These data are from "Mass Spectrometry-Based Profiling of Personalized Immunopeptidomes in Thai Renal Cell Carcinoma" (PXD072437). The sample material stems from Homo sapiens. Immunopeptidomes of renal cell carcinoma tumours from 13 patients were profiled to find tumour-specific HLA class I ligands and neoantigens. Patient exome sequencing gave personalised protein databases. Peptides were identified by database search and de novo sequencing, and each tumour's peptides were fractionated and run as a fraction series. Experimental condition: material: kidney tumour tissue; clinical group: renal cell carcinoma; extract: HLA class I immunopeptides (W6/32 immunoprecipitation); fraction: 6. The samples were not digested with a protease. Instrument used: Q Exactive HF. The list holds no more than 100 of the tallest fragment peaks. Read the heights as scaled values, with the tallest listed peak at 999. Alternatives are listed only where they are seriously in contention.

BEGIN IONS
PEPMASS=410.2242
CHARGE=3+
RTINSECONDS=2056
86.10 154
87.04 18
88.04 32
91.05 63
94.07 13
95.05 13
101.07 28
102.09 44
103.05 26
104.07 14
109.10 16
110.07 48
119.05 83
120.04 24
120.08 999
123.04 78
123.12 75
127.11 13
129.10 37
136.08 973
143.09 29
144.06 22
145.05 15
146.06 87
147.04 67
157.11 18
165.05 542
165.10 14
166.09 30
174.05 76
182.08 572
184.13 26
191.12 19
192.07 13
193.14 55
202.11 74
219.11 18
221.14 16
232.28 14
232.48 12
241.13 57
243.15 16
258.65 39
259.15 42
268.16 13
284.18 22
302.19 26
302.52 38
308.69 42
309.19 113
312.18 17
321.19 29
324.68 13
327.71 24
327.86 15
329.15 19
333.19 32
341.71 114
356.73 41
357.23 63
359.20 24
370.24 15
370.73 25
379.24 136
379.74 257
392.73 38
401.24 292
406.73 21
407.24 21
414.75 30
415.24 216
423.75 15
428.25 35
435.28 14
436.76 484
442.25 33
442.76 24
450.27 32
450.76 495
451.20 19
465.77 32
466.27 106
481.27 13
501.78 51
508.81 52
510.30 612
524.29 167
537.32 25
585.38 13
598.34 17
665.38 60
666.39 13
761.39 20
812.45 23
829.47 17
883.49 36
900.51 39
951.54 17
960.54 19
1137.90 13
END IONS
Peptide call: RQRLQFAFY 0.99
Theoretical neutral mass: 1227.6513 Da
Error: -0.4 ppm
Share of listed intensity explained: 46%
Bonds covered: 5 of 8
From protein: Beta-1,4-galactosyltransferase 5 (B4GALT5, O43286)
Protein positions: 190-198
Species: Homo sapiens
Measured neutral mass: 1227.651 Da
Peak assignments:
y1 +Y 182.08
y2 +F 329.15
b3++ +RQR 221.14
b5++ +LQ 341.71
b6 +F 829.47
b6++ 415.24
b7 +A 900.51
b7++ 450.76
b8++ +F 524.29
b4-NH3 537.32
b5-NH3 665.38
b5-NH3++ 333.19
b6-NH3 812.45
b6-NH3++ 406.73
b7-NH3 883.49
b7-NH3++ 442.25
internal FA-CO 191.12
internal FA 219.11
imm L/I 86.10
imm Q 101.07
imm F 120.08
imm Y 136.08